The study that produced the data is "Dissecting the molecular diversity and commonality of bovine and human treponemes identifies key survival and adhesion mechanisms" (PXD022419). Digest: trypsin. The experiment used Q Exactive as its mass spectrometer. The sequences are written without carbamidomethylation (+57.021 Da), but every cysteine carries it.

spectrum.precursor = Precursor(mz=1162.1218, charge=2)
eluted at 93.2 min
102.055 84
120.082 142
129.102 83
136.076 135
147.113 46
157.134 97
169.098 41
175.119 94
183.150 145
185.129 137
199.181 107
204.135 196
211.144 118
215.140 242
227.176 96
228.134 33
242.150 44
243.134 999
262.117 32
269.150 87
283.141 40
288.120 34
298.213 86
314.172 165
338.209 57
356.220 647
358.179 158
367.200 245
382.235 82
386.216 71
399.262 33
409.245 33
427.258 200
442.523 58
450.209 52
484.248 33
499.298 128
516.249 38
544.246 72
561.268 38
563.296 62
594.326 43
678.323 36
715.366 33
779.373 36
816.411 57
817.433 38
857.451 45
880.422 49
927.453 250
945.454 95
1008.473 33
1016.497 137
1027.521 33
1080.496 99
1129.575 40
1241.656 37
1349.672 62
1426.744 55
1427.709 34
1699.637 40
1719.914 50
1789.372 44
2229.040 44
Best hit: IELLAPLM(ox)GETLVGEFNIYGK
Certainty: 85%
Alternatives: none close
PTMs: oxidation on M8 | Molecular formula: C107H171N23O32S | Theoretical neutral mass: 2322.2181 Da | Precursor error: +4.7 ppm | Bonds covered: 7 of 20 | Source protein: Ig-like domain-containing protein (HMPREF9195_00750, A0AA87TFF9) | Position in protein: 905-925
Annotation:
imm E: 102.055
imm F: 120.082
y1-H2O: 129.102
imm Y: 136.076
y1: 147.113
int(LA-CO): 157.134
int(AP): 169.098
int(PL-CO): 183.150
int(LA): 185.129
int(LL-CO): 199.181
y2: 204.135
int(PL): 211.144
a2: 215.140
int(LL): 227.176
int(NI): 228.134
b2: 243.134
int(FN): 262.117
int(GET): 288.120
int(LLA): 298.213
b3-H2O: 338.209
b3: 356.220
int(PLM(ox)): 358.179
y3: 367.200
int(ELLA): 427.258
int(PLM(ox)GE): 544.246
y5: 594.326
y8: 927.453